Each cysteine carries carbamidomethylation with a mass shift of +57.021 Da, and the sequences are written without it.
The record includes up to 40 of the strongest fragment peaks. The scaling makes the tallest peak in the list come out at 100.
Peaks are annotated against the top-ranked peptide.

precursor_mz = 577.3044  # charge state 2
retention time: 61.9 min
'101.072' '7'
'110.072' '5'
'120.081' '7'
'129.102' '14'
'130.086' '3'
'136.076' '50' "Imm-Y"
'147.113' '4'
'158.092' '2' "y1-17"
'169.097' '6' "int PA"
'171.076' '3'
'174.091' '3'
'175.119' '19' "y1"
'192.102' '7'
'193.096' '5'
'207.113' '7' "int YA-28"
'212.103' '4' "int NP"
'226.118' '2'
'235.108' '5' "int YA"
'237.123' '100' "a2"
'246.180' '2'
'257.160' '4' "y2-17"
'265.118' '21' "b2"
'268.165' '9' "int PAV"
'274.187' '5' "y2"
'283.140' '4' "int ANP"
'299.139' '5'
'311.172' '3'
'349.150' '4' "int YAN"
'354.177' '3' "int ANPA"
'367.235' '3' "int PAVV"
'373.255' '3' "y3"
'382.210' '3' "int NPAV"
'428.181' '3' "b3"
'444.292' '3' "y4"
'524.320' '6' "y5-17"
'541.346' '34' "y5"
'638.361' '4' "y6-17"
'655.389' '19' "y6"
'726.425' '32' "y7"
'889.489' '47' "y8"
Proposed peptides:
#1 TYYANPAVVR (99%)
Molecular formula: C53H80N14O15; Precursor mass error: +1.3 ppm; Residues the ladder does not order: T1-Y2

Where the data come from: The biological source of the sample is Homo sapiens. Sample details: material: breast tumour tissue (FFPE) spiked with super-SILAC mix. Peptides were generated by digestion with trypsin. Peptide fragmentation: HCD.